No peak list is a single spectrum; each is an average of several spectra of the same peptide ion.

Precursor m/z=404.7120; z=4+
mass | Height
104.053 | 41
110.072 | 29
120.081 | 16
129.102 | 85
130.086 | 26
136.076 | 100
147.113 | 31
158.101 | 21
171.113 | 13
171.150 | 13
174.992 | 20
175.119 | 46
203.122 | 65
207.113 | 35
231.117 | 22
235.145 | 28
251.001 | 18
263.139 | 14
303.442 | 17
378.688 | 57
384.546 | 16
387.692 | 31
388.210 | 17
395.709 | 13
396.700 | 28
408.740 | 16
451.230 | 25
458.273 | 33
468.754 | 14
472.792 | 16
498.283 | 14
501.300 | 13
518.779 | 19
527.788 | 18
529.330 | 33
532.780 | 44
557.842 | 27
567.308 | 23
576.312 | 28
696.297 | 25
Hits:
* MVYAPTQEHGKQVK [0.90]
Modifications: none | Chemical formula: C71H114N20O21S | Cleavages seen: 4 of 13 | From protein: Phosphoenolpyruvate synthase (ppsA, P23538) | Organism: Escherichia coli | Order taken from the database: M1-V2, Y3-A4, T6-V13
What each peak is:
  104.053 imm(M)
  110.072 imm(H)
  129.102 y1-18
  130.086 y1-17
  136.076 imm(Y)
  147.113 y1
  203.122 a2
  231.117 b2
  384.546 y10^3
  468.754 y8-17^2
  518.779 y9-18^2
  527.788 y9^2
  567.308 y10-18^2
  576.312 y10^2

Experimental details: The analysed material came from Escherichia coli. Peptide fragmentation: HCD.